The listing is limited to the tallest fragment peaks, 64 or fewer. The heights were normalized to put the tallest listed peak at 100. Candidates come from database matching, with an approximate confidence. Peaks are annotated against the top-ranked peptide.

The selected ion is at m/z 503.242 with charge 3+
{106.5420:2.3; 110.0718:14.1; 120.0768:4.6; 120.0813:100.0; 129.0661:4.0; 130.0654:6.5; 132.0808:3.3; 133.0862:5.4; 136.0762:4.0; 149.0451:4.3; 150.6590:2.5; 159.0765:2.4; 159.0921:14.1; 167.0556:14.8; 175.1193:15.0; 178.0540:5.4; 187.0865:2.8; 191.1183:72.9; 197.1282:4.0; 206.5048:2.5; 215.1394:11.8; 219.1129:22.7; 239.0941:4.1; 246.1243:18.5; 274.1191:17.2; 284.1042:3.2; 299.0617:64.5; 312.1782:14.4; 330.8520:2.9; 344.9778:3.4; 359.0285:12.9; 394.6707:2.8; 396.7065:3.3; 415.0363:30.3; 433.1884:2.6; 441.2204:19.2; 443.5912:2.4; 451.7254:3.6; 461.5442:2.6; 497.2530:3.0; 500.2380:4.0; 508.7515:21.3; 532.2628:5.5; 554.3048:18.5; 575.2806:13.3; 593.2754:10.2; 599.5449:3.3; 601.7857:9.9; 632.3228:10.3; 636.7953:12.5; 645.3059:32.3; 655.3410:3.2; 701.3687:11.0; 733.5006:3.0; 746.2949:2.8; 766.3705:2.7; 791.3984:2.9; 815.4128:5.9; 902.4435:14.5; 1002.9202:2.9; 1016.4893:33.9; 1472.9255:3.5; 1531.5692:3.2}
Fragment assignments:
y1	175.1193
y2	312.1782
y3	441.2204
y4	554.3048
y5	701.3687
y6	815.4128
y7	902.4435
y7++	451.7254
y8	1016.4893
y8++	508.7515
y9++	601.7857
y10++	645.3059
b2	219.1129
y8-NH3++	500.2380
y9-NH3++	593.2754
y10-NH3++	636.7953
a2	191.1183
int SW-CO	246.1243
int SW	274.1191
Imm-H	110.0718
Imm-F	120.0813
Imm-W	159.0921
ID: AFSWNSNFLEHR
Certainty: very strong, 99%
Runners-up: none close
Chemical formula: C69H94N20O19
Matched intensity: 64%
From protein: Zinc finger protein 497 (ZNF497, Q6ZNH5)
Location: 226-237
Taxon: Homo sapiens
Precursor neutral mass: 1506.704 Da
Stretches of unproven order: A1-F2

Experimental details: The analysed material came from Homo sapiens. The sample: strain: U2OS; material: cells; method: Q Exactive HF; fraction: F5. The sample was digested using trypsin. Frag. method: HCD.